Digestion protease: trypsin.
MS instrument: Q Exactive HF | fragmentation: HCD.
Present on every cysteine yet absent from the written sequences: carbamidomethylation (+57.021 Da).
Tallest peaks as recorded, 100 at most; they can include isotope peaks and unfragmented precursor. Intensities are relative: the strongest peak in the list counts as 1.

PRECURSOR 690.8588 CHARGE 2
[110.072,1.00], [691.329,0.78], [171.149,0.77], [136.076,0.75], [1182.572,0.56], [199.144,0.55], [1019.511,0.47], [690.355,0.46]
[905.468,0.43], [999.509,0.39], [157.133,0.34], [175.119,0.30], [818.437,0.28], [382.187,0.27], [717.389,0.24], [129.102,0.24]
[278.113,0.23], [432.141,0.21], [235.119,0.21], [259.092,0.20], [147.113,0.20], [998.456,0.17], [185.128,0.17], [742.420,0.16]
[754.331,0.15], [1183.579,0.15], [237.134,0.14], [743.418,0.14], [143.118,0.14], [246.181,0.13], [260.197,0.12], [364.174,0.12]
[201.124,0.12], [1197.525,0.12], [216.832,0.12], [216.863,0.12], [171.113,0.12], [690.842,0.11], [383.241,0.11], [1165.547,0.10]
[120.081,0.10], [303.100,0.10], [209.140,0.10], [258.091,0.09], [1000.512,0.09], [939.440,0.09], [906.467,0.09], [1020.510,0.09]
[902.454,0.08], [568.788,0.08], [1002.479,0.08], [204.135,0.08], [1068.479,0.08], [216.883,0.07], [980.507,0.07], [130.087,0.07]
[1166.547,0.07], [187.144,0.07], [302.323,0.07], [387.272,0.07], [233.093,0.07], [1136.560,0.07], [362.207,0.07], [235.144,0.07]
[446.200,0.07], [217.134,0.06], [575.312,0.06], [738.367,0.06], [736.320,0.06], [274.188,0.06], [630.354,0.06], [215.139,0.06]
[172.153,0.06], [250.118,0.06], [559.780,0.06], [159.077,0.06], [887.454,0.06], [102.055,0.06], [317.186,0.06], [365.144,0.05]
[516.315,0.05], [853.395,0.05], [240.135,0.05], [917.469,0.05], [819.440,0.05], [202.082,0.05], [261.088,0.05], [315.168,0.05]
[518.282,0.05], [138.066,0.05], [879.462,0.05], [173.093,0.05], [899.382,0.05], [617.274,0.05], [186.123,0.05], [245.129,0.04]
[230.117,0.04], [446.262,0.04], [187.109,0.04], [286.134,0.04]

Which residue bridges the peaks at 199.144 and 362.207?
gap=163.063; residue=tyrosine (Y); residue mass=163.063

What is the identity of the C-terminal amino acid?
Arginine [R].

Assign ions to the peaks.
immonium E (102.055) | immonium Y (136.076) | a2 (171.149) | a2 13C (172.153) | y1 (175.119) | b2 (199.144) | y2 (274.188) | b3 (362.207) | YNS internal (365.144) | y3 (387.272) | y4 (516.315) | y5 (630.354) | y6 (717.389) | y7 (818.437) | y7 13C (819.440) | y8-H2O (887.454) | y8 (905.468) | y8 13C (906.467) | y9-NH3 (1002.479) | y9 (1019.511) | y9 13C (1020.510) | y10-NH3 (1165.547) | y10-NH3 13C (1166.547) | y10 (1182.572) | y10 13C (1183.579)

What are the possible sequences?
* VVYNSTSNELVR: 99%

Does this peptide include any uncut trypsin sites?
The peptide contains none.

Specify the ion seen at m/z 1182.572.
The peak at m/z 1182.572 belongs to y10, i.e. the last 10 residues (YNSTSNELVR), charge 1+.

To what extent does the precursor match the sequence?
Theory gives m/z 690.8595; the error is then -1.0 ppm.

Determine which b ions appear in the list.
b2 and b3.